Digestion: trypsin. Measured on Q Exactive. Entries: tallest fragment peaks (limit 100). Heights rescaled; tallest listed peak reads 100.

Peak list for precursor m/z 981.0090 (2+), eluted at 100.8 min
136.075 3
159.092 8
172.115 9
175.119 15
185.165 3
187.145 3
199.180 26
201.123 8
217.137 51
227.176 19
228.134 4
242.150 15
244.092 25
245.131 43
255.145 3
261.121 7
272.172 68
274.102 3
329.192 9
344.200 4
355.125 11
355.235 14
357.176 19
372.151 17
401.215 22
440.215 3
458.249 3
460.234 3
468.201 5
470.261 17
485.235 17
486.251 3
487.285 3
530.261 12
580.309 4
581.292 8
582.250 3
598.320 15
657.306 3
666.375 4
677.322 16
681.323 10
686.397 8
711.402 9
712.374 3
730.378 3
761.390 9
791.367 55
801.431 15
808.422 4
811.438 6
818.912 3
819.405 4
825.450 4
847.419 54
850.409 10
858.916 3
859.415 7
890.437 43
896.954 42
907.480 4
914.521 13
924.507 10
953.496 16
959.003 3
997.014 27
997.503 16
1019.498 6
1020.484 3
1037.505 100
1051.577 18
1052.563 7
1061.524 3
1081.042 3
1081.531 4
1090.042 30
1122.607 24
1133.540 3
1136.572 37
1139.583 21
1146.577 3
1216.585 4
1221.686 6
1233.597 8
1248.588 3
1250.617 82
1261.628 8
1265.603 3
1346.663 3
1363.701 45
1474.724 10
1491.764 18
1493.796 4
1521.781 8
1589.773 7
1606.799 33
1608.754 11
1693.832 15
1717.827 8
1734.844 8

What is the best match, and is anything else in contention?
ILQDQLNVFVNFEEPR (prob. 99%)

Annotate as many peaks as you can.
175.119,y1
272.172,y2
401.215,y3
530.261,y4
677.322,y5
791.367,y6
890.437,y7
1037.505,y8
1136.572,y9
1250.617,y10
1363.701,y11
1491.764,y12
1606.799,y13
1734.844,y14
227.176,b2
355.235,b3
470.261,b4
598.320,b5
711.402,b6
825.450,b7
924.507,b8
255.145,y2-NH3
1019.498,y8-H2O
1020.484,y8-NH3
1233.597,y10-NH3
1346.663,y11-NH3
1474.724,y12-NH3
1589.773,y13-NH3
1717.827,y14-NH3
858.916,y14-H2O^2
859.415,y14-NH3^2
580.309,b5-H2O
581.292,b5-NH3
808.422,b7-NH3
907.480,b8-NH3
199.180,a2
228.134,internal-LN
242.150,internal-LQ
244.092,internal-QD
357.176,internal-LQD
372.151,internal-QDQ
485.235,internal-LQDQ

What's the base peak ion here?
m/z 1037.505 is assigned as y8, that is, the last 8 residues (FVNFEEPR), charge 1+.

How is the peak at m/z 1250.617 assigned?
m/z 1250.617 = y10; the last 10 residues (NVFVNFEEPR), charge 1+.

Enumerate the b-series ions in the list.
b2, b3, b4, b5, b6, b7 and b8.